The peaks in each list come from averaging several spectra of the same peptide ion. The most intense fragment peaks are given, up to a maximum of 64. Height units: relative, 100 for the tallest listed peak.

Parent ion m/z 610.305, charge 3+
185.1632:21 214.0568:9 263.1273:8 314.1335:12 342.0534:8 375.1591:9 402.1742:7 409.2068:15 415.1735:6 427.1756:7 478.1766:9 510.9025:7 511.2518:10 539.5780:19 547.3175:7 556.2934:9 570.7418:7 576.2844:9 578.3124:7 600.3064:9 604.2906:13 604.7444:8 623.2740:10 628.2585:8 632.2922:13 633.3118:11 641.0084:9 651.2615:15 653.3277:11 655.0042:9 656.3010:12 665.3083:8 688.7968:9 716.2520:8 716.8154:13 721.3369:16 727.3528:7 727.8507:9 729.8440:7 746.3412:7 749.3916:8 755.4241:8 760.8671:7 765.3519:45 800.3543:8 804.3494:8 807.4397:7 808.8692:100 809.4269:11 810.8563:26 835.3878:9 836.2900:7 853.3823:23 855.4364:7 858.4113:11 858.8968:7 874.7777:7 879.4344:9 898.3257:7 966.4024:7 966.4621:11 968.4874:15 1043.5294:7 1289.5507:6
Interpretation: LVSPEEAHLAMMELMK, probability 90%
Elemental formula: C79H133N19O24S3; Monoisotopic mass: 1827.8933 Da; Share of listed intensity explained: 40%; Cleavages seen: 6 of 15; Order not fixed by the main ion series: E5-H8, A10-K16
Marked peaks:
185.1632 21 a2
214.0568 9 ?
263.1273 8 ?
314.1335 12 SPE internal
342.0534 8 ?
375.1591 9 ?
402.1742 7 ?
409.2068 15 ?
415.1735 6 ?
427.1756 7 PEEA internal
478.1766 9 ?
510.9025 7 ?
511.2518 10 ?
539.5780 19 y14 3+
547.3175 7 ?
556.2934 9 ?
570.7418 7 ?
576.2844 9 ?
578.3124 7 ?
600.3064 9 ?
604.2906 13 prec-H2O 3+
604.7444 8 ?
623.2740 10 ?
628.2585 8 ?
632.2922 13 ?
633.3118 11 y5-H2O
641.0084 9 ?
651.2615 15 ?
653.3277 11 ?
655.0042 9 ?
656.3010 12 ?
665.3083 8 ?
688.7968 9 ?
716.2520 8 ?
716.8154 13 y12 2+
721.3369 16 ?
727.3528 7 ?
727.8507 9 ?
729.8440 7 ?
746.3412 7 ?
749.3916 8 ?
755.4241 8 ?
760.8671 7 ?
765.3519 45 y13 2+
800.3543 8 y14-NH3 2+
804.3494 8 ?
807.4397 7 ?
808.8692 100 y14 2+
809.4269 11 ?
810.8563 26 ?
835.3878 9 y7-H2O
836.2900 7 ?
853.3823 23 y7
855.4364 7 ?
858.4113 11 y15 2+
858.8968 7 ?
874.7777 7 ?
879.4344 9 ?
898.3257 7 ?
966.4024 7 ?
966.4621 11 y8
968.4874 15 ?
1043.5294 7 ?
1289.5507 6 ?

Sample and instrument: The sample was obtained from Zea mays. Fragmentation was carried out by CID.